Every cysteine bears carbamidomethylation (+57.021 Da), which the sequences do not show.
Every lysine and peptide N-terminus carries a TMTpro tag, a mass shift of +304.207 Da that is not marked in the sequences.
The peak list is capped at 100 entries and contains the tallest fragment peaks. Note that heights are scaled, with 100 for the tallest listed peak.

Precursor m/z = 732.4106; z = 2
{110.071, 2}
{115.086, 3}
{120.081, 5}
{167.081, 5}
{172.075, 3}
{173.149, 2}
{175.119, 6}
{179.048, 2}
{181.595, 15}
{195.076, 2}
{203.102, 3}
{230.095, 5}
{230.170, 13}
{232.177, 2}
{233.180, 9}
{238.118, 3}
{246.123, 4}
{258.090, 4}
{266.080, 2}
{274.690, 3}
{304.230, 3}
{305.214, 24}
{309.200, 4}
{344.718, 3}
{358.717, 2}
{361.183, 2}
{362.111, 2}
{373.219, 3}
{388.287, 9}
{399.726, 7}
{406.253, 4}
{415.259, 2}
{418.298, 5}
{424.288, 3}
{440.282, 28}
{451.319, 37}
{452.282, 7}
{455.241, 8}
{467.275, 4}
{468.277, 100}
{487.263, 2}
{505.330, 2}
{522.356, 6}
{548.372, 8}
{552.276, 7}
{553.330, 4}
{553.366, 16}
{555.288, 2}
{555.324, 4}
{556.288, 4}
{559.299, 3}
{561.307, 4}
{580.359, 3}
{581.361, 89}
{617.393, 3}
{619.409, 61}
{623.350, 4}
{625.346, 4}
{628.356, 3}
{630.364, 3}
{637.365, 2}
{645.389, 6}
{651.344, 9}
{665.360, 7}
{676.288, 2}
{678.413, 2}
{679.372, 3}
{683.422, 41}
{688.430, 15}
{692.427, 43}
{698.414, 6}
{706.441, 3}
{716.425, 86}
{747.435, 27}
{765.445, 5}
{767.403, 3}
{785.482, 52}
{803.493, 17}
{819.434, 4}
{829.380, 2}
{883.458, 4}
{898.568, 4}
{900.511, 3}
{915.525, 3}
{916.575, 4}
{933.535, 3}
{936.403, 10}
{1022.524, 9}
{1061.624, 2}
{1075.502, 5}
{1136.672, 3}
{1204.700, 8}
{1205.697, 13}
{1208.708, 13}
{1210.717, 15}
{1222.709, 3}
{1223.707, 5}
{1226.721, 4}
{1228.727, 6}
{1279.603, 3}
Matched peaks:
m/z 305.214: tag ion
m/z 344.718: y4-H3PO4++
m/z 362.111: internal PS[Phospho]P
m/z 440.282: a1
m/z 451.319: y1
m/z 468.277: b1
m/z 505.330: y2-NH3
m/z 522.356: y2
m/z 553.366: a2
m/z 581.361: b2
m/z 619.409: y3
m/z 678.413: b3
m/z 683.422: precursor-H3PO4++
m/z 688.430: y4-H3PO4
m/z 747.435: b4-H3PO4
m/z 785.482: y5-H3PO4
m/z 883.458: y5
m/z 898.568: y6-H3PO4
m/z 915.525: b6-H3PO4
Ranking:
  YLPS[Phospho]PAK | 99%
Molecular formula: C53[13C]14H109N10[15N]4O19P | Matched intensity: 50% | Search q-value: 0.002 | Protein: Band 3 anion transport protein (Slc4a1, P04919) | Protein positions: 360-366 | Species: Mus musculus

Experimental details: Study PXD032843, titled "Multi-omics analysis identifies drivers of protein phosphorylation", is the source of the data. The sample was taken from Mus musculus. Experimental condition: strain: Collaborative Cross strains (mixed in multiplex); material: heart; treatment: fasted 6 hours; extract: Fe-NTA phosphopeptide enrichment; multiplexed samples: male and female mice of 58 Collaborative Cross strains plus pooled reference. Proteolytic enzyme: trypsin. The fragments were produced by HCD.